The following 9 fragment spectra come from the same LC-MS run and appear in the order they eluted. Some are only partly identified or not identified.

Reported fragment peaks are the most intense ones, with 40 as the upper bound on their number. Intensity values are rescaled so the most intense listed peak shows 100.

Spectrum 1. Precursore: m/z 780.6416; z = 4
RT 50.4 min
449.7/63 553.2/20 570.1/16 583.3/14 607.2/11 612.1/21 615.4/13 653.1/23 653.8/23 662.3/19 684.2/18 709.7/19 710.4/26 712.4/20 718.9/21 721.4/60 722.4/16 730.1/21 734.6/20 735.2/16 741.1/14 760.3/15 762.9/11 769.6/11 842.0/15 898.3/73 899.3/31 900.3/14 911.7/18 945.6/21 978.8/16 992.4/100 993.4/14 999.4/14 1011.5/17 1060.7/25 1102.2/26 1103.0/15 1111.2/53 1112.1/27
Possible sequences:
1) ALSDHHVYLEGTLLKPN[+0.9840]MVTPGHAC[+57.0215]TQK with an M+1 precursor (fairly high, 90%)
Chemical formula: C136H216N38O42S2
Calculated mass: 3117.5376 Da
Interpreted peaks:
449.7,y8^2
583.3,b10^2
607.2,y5
612.1,b11^2
615.4,y11^2
662.3,b12^2
718.9,b13^2
721.4,y13^2
760.3,b7
842.0,y15^2
898.3,y8
899.3,y8 isotope
911.7,y24^3
945.6,b17^2
999.4,y9
1060.7,b19^2
1102.2,b20-H2O^2
1111.2,b20^2

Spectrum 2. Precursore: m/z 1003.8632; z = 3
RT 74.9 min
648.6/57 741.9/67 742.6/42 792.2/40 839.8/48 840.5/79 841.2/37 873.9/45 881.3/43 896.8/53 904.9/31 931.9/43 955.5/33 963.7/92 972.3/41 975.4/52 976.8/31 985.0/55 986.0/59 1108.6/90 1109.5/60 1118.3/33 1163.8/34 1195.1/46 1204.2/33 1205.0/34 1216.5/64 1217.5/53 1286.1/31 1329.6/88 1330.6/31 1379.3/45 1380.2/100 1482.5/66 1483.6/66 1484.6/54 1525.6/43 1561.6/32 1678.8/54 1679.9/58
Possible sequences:
1) HIADLAGNPDLVLPVPAFNVIN[+0.9840]GGSHAGNK with an M+1 precursor (very low, 25%)
2) HIADLAGN[+0.9840]PDLVLPVPAFNVINGGSHAGNK with an M+1 precursor (very low, 15%)
3) HIADLAGN[+0.9840]PDLVLPVPAFNVIN[+0.9840]GGSHAGNK (very low, 10%)
Interpreted peaks, assuming the first:
742.6,y15^2
792.2,b8 or y16^2
840.5,y17^2
896.8,y18^2 or y27^3
955.5,y10
1195.1,y24^2
1216.5,b12
1217.5,b12 isotope
1329.6,b13
1330.6,b13 isotope
1380.2,y28^2
1525.6,b15

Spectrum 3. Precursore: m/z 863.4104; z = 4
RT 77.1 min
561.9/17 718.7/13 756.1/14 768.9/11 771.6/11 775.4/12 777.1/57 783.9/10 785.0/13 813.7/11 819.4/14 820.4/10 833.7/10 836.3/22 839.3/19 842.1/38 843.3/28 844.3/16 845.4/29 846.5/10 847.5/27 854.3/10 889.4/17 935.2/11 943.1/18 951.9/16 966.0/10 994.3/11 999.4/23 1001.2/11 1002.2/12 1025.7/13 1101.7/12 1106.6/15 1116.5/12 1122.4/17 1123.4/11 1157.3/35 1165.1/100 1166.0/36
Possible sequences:
1) FRCPETLFQPSFIGMESAGIHETTYNSIM[+15.9949]K (medium, 75%)
2) FRCPETLFQPSFIGM[+15.9949]ESAGIHETTYNSIMK (very low, 15%)
Interpreted peaks, assuming the first:
561.9,b9^2
777.1,y21^3
783.9,b13^2 or b21^3
847.5,b7
999.4,y18^2
1106.6,b20^2
1116.5,y20^2
1122.4,b9
1123.4,b9 isotope
1165.1,y21^2

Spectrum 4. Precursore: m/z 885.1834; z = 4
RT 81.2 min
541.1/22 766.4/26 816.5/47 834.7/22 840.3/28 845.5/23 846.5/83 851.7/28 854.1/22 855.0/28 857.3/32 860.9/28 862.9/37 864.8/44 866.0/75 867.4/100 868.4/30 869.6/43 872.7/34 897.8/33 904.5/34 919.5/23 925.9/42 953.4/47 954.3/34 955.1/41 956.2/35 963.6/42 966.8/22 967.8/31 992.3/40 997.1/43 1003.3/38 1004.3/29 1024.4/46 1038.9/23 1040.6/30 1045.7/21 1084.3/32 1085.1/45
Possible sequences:
1) DPTNIKWGEAGAEYVVESTGVFTTMEKAGAHLK with an M+1 precursor (low, 55%)
2) DPTN[+0.9840]IKWGEAGAEYVVESTGVFTTMEKAGAHLK (very low, 30%)
Interpreted peaks, assuming the first:
541.1,b5
816.5,b15^2
866.0,b16^2
953.4,y18^2
1003.3,y19^2

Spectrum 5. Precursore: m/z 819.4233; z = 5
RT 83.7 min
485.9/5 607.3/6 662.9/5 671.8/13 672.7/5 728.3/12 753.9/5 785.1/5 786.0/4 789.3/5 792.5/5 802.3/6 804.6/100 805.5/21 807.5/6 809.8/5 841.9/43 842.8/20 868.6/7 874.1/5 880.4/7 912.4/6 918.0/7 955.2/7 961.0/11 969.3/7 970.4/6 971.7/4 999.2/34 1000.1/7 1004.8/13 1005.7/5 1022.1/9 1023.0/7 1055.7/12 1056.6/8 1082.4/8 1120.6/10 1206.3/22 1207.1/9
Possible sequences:
1) HLEGMSDQAIMELNLPTGIPIVYELDQN[+0.9840]LKPTKPMR (low, 55%)
2) HLEGMSDQAIMELNLPTGIPIVYELDQ[+0.9840]NLKPTKPMR (very low, 30%)
Interpreted peaks, assuming the first:
671.8,b12^2
728.3,b13^2
804.6,y21^3
841.9,b15^2
1004.8,y26^3
1022.1,y17^2
1082.4,b10
1206.3,y21^2

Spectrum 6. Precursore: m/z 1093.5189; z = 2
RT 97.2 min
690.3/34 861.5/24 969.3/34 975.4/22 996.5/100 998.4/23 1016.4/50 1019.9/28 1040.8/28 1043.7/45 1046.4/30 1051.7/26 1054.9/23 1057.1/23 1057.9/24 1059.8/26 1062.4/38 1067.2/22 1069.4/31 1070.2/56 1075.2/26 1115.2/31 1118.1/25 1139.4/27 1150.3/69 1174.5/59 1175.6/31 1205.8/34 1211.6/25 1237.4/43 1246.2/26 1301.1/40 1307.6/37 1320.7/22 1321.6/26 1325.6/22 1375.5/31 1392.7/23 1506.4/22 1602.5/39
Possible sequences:
1) NDLQLQVQAEADGLADAEER with an M+1 precursor (very low, 30%)
2) NDLQLQVQ[+0.9840]AEADGLADAEER (very low, 30%)
Interpreted peaks, assuming the first:
690.3,y6
975.4,y9
1046.4,y10
1139.4,b10
1307.6,b12-H2O
1325.6,b12

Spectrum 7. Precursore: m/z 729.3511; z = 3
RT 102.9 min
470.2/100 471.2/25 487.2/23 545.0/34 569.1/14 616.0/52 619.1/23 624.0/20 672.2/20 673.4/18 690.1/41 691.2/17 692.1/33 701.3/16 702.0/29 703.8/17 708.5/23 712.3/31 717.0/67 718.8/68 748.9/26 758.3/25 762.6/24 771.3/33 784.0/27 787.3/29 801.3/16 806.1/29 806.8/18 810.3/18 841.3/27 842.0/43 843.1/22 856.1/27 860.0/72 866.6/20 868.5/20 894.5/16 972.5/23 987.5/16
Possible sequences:
1) NDLQLQVQAEADGLADAEER with an M+1 precursor (medium, 70%)
Interpreted peaks:
619.1,y5
624.0,y12^2
672.2,y6-H2O
690.1,y6
691.2,y6 isotope
692.1,b13^2
712.3,b6
784.0,b15^2
801.3,y15^2
841.3,b16^2
860.0,y8

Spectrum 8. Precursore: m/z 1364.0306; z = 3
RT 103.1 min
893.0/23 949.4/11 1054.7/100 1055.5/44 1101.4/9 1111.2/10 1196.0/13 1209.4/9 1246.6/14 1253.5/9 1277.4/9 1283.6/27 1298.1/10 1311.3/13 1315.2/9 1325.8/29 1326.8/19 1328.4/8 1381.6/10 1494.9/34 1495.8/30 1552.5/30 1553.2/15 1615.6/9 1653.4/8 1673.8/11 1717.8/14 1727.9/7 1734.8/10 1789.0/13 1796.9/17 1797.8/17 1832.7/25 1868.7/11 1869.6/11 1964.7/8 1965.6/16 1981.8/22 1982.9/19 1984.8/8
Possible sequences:
1) LQIAAC[+57.0215]SNQDPLQGTTGLIPLLGIDVWEHAYYLQYK with an M+1 precursor (medium, 80%)
Interpreted peaks:
893.0,y14^2
949.4,y15^2
1054.7,y17^2
1101.4,b10
1111.2,y18^2
1196.0,y20^2
1246.6,y21^2
1311.3,b12
1325.8,y23^2
1494.9,y26^2
1552.5,y27^2
1673.8,y29^2
1727.9,y13
1796.9,y31^2
1832.7,y32^2
1868.7,b18
1869.6,b18 isotope
1981.8,b19
1982.9,b19 isotope

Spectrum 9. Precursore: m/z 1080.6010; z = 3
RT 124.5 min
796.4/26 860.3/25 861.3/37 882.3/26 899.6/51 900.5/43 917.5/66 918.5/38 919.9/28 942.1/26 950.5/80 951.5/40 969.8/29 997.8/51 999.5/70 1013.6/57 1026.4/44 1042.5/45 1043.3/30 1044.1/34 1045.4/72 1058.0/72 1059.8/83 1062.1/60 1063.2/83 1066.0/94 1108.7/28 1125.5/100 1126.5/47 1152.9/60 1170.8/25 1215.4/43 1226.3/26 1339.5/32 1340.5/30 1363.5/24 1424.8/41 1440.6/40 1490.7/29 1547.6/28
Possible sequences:
1) SEN[+0.9840]VQDLLLLDVTPLSLGIETAGGVMTVLIK (very low, 25%)
2) SENVQ[+0.9840]DLLLLDVTPLSLGIETAGGVMTVLIK (very low, 15%)
3) SENVQDLLLLDVTPLSLGIETAGGVMTVLIK with an M+1 precursor (very low, 15%)
Interpreted peaks, assuming the first:
860.3,y8
882.3,b8-H2O
917.5,y9
918.5,y9 isotope
950.5,y19^2
1013.6,b9
1058.0,y21^2
1108.7,b10-H2O
1170.8,y23^2
1490.7,b29^2
1547.6,b30^2

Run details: The enzyme used for digestion was trypsin. The peptide ions were fragmented by CID. Fragment m/z values are accurate only to about 0.5.